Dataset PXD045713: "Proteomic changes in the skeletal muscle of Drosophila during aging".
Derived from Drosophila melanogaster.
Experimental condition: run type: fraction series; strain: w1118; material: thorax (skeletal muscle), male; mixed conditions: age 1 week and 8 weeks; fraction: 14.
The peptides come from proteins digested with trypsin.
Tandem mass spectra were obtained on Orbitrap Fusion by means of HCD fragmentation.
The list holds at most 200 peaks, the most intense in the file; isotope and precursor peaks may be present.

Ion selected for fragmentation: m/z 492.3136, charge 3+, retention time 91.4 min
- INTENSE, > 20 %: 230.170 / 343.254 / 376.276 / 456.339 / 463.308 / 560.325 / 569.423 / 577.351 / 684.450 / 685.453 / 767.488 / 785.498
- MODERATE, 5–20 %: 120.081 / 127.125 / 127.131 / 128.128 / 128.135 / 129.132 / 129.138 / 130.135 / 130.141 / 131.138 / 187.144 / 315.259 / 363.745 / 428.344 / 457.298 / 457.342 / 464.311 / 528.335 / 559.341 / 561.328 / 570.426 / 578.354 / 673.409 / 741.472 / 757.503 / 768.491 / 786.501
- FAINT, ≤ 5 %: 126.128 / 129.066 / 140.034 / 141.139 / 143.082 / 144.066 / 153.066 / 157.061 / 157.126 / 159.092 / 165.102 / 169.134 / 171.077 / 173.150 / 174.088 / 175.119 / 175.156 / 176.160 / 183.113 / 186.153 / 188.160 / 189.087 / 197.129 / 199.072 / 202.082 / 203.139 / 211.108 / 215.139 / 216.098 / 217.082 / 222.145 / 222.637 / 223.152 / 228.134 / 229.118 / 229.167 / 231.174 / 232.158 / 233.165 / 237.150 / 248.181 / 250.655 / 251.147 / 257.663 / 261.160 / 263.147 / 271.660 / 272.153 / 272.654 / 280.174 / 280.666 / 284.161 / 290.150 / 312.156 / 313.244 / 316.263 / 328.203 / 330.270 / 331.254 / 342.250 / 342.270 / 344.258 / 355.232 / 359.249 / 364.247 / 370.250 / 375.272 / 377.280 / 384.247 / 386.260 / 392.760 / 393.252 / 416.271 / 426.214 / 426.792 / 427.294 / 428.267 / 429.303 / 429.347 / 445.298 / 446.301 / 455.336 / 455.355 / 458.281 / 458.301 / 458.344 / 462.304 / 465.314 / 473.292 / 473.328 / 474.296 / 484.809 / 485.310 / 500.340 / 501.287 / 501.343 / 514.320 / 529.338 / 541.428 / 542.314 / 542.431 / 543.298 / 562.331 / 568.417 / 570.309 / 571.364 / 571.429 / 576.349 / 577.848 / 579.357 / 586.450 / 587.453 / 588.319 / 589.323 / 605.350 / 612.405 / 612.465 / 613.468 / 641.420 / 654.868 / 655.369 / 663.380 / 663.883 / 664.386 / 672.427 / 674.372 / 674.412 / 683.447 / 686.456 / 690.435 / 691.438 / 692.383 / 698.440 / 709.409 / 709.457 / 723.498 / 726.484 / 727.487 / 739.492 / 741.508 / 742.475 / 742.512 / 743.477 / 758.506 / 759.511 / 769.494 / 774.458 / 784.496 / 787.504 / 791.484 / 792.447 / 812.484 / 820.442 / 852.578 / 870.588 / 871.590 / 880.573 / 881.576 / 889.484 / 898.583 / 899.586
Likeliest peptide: (+229.16)-LLIDTLNSK(+229.16) 99%
Elemental formula: C61[13C]8H121N13[15N]2O19; Precursor error: +1.2 ppm; Cleavages seen: 8 of 8; Residues the ladder does not order: none
Ion assignments:
reporter	126.128
reporter	127.125
reporter	127.131
reporter	128.128
reporter	128.135
reporter	129.132
reporter	129.138
reporter	130.135
reporter	130.141
reporter	131.138
int NS-CO	174.088
int TL-CO	187.144
int DT-CO	189.087
int TL-H2O	197.129
int DT-H2O	199.072
int NS	202.082
int TL	215.139
int DT	217.082
y2-H2O^2	223.152
int LN	228.134
int ID	229.118
cleaved tag	230.170
cleaved tag 13C	231.174
y2^2	232.158
y3-H2O^2	280.174
y3-NH3^2	280.666
a1	315.259
a1 13C	316.263
b1	343.254
b1 13C	344.258
y1-NH3	359.249
y1	376.276
y1 13C	377.280
a2	428.344
a2 13C	429.347
y2-H2O	445.298
y2-H2O 13C	446.301
b2	456.339
b2 13C	457.342
b2 13C2	458.344
y2	463.308
y2 13C	464.311
y2 13C2	465.314
a3	541.428
a3 13C	542.431
y3-H2O	559.341
y3-NH3	560.325
y3-NH3 13C	561.328
y3-NH3 13C2	562.331
b3	569.423
b3 13C	570.426
b3 13C2	571.429
y3	577.351
y3 13C	578.354
y3 13C2	579.357
y4-H2O	672.427
y4-NH3	673.409
y4-NH3 13C	674.412
b4	684.450
b4 13C	685.453
b4 13C2	686.456
y4	690.435
y4 13C	691.438
a5	757.503
a5 13C	758.506
a5 13C2	759.511
b5-H2O	767.488
b5-H2O 13C	768.491
b5-H2O 13C2	769.494
y5-NH3	774.458
b5	785.498
b5 13C	786.501
b5 13C2	787.504
y5	791.484
a6	870.588
a6 13C	871.590
b6-H2O	880.573
b6-H2O 13C	881.576
y6-NH3	889.484
b6	898.583
b6 13C	899.586